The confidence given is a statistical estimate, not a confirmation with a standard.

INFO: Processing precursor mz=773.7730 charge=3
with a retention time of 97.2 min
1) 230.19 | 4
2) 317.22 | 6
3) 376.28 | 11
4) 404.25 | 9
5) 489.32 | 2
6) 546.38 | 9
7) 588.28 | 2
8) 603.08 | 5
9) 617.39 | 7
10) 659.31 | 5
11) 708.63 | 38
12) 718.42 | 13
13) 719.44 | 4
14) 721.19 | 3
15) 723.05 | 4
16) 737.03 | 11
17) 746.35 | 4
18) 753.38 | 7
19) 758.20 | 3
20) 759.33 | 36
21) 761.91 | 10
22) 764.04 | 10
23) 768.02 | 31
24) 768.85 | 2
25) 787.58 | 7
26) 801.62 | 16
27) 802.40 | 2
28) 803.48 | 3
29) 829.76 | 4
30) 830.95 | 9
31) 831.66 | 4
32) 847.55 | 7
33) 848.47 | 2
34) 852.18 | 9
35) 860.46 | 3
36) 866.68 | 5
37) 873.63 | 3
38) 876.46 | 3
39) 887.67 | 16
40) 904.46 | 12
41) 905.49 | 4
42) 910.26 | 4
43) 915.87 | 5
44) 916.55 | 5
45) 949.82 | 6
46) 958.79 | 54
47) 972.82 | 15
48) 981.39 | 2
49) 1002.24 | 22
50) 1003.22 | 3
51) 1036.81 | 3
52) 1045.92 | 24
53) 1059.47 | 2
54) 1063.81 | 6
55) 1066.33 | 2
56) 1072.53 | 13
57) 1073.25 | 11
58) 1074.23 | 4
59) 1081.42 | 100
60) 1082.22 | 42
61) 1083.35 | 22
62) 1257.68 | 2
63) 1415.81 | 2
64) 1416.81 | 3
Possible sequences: {"(tmt)-SSPSASGTPNK(tmt)ETAGLK(tmt)": "99%"}
Elemental formula: C91[13C]12H174N23[15N]3O33
Precursor mass error: -3.4 ppm
From protein: Non-muscle caldesmon (Cald1, Q62736)
Measured neutral mass: 2318.297 Da
Cleavage: one end was not made by the enzyme
Residues whose order the peaks leave open: P9-N10
Fragment assignments:
1) 230.19 | 4 = ?
2) 317.22 | 6 = b1
3) 376.28 | 11 = y1
4) 404.25 | 9 = b2
5) 489.32 | 2 = y2
6) 546.38 | 9 = y3
7) 588.28 | 2 = b4
8) 603.08 | 5 = y7++
9) 617.39 | 7 = y4
10) 659.31 | 5 = b5
11) 708.63 | 38 = y9++
12) 718.42 | 13 = y5
13) 719.44 | 4 = y5 iso1
14) 721.19 | 3 = ?
15) 723.05 | 4 = ?
16) 737.03 | 11 = b11++
17) 746.35 | 4 = b6
18) 753.38 | 7 = ?
19) 758.20 | 3 = ?
20) 759.33 | 36 = y10++
21) 761.91 | 10 = ?
22) 764.04 | 10 = ?
23) 768.02 | 31 = parent-H2O+++
24) 768.85 | 2 = ?
25) 787.58 | 7 = y11++
26) 801.62 | 16 = b12++
27) 802.40 | 2 = ?
28) 803.48 | 3 = b7
29) 829.76 | 4 = ?
30) 830.95 | 9 = y12++
31) 831.66 | 4 = ?
32) 847.55 | 7 = y6
33) 848.47 | 2 = y6 iso1
34) 852.18 | 9 = b13++
35) 860.46 | 3 = ?
36) 866.68 | 5 = y13++
37) 873.63 | 3 = ?
38) 876.46 | 3 = ?
39) 887.67 | 16 = b14++
40) 904.46 | 12 = b8
41) 905.49 | 4 = b8 iso1
42) 910.26 | 4 = y14++
43) 915.87 | 5 = ?
44) 916.55 | 5 = ?
45) 949.82 | 6 = ?
46) 958.79 | 54 = y15++
47) 972.82 | 15 = b16++
48) 981.39 | 2 = ?
49) 1002.24 | 22 = y16++
50) 1003.22 | 3 = ?
51) 1036.81 | 3 = ?
52) 1045.92 | 24 = ?
53) 1059.47 | 2 = ?
54) 1063.81 | 6 = ?
55) 1066.33 | 2 = ?
56) 1072.53 | 13 = ?
57) 1073.25 | 11 = ?
58) 1074.23 | 4 = ?
59) 1081.42 | 100 = ?
60) 1082.22 | 42 = ?
61) 1083.35 | 22 = ?
62) 1257.68 | 2 = ?
63) 1415.81 | 2 = y9
64) 1416.81 | 3 = ?

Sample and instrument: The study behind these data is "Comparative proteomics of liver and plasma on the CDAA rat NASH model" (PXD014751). The biological material was derived from Rattus norvegicus. Experimental condition: strain: Han Wistar (RjHan:WI); time: 12 weeks on diet; diet: CDAA and CSAA animals mixed in one TMT plex. Digestion enzyme: trypsin. Precursors were fragmented using CID; instrument: Orbitrap Fusion Lumos. Fragment tolerance: 0.5 m/z.